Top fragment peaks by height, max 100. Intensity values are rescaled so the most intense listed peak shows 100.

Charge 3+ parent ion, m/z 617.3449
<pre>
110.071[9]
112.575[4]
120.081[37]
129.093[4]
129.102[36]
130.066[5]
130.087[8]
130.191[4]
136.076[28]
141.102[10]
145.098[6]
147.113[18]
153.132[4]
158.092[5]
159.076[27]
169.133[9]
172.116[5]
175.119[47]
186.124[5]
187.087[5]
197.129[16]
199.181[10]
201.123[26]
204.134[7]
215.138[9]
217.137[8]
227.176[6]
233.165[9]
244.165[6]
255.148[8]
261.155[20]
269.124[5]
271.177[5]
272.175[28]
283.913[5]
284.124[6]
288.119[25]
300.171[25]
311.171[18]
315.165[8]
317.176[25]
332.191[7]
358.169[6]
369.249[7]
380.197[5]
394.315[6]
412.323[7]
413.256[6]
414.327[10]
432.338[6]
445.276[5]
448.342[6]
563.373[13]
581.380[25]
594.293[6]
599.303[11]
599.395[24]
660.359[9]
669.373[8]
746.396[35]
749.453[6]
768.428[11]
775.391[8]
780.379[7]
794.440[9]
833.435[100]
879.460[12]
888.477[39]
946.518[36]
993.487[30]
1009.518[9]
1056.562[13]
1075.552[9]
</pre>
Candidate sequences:
  WLLAPVNPADINTIQGK (confidence 0.99)
Formula: C85H136N22O24; Monoisotopic mass: 1849.0098 Da; Intensity explained: 21%; Protein match: Enoyl-[acyl-carrier-protein] reductase, mitochondrial (LOC411662, A0A7M7R813); Residues: 69-85; Species: Apis mellifera
Ions assigned:
147.113,y1
204.134,y2
332.191,y3
445.276,y4
660.359,y6
888.477,y8
1056.562,y10
300.171,b2
413.256,b3
794.440,b7
129.102,y1-18
130.087,y1-17
186.124,y2-18
315.165,y3-17
272.175,a2

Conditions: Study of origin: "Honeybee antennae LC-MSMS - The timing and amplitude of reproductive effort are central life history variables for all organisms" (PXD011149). Organism(s): Apis mellifera. Digestion enzyme: trypsin. Mass spectrometer used: Q Exactive.